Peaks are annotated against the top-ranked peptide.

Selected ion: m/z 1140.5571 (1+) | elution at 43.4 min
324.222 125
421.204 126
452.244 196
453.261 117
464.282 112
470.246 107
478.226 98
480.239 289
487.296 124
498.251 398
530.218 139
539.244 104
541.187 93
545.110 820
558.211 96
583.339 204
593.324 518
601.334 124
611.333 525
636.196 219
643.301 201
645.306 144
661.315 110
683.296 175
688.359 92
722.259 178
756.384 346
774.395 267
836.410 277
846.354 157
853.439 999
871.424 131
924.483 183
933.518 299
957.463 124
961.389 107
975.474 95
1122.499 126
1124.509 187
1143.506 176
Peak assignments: 530.22: y4 | 643.30: y5 +I | 756.38: y6 +L | 853.44: y7 +P | 498.25: b5 | 611.33: b6 +I | 774.40: b7 +Y | 975.47: b9 +NS | 836.41: y7-NH3 | 480.24: b5-H2O | 593.32: b6-H2O | 957.46: b9-H2O | 583.34: a6 | 324.22: int. PLI | 478.23: int. IYNS | 601.33: int. PLIYN | 688.36: int. PLIYNS
Candidate sequences:
1. ESAPLIYNSF: 99%
Elemental formula: C53H77N11O17
Calculated monoisotopic mass: 1139.5499 Da
Precursor mass error: -0.1 ppm
Backbone bonds with an ion: 6 of 9
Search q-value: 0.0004
Protein: 5'-nucleotidase domain-containing protein 1 (NT5DC1, Q5TFE4)
Protein positions: 28-37
Measured neutral mass: 1139.550 Da
Order taken from the database: E1-A3, N8-S9

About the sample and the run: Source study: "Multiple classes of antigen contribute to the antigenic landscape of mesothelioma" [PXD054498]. The sample analysed here came from Homo sapiens. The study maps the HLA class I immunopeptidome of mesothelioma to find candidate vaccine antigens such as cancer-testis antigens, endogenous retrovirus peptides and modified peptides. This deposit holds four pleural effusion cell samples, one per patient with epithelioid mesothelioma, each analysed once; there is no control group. Experimental condition: material: pleural effusion cells; clinical group: epithelioid malignant pleural mesothelioma; extract: HLA class I peptides (W6/32 immunoprecipitation). There was no protease digestion in this experiment. Measurements were performed with Bruker Daltonics timsTOF series as the instrument.